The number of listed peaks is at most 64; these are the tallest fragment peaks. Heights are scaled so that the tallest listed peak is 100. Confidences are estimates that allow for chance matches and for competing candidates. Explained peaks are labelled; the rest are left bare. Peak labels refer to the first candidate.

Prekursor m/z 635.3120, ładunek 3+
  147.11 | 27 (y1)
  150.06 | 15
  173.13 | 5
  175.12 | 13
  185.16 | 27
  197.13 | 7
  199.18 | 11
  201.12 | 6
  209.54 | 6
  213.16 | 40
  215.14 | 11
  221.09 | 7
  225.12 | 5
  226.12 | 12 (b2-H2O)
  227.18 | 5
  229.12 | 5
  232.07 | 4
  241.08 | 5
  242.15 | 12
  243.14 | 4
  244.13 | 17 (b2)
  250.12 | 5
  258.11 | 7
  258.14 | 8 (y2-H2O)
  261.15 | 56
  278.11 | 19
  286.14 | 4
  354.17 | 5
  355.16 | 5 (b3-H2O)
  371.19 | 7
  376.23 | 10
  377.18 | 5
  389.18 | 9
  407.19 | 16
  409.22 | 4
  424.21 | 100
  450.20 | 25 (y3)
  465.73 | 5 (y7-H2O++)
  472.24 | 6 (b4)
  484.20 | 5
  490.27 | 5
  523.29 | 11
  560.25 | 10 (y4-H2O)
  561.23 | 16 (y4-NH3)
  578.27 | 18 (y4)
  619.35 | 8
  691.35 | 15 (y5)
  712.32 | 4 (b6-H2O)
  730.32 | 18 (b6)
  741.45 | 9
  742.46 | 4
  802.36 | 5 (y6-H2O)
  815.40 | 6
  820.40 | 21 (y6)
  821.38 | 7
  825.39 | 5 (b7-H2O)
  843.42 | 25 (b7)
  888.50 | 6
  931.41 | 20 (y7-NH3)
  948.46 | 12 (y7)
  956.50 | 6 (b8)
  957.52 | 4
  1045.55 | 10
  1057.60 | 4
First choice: DKEVEELLQEIQC[+71.0371]EK [75%] / anything else [25%]
Measured neutral mass: 1902.914 Da

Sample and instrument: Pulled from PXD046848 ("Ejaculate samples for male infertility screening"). Taxon: Homo sapiens. Sample details: material: spermatozoa; clinical group: healthy normozoospermic fertile. Proteolysis: trypsin. The mass spectrometer was Q Exactive HF.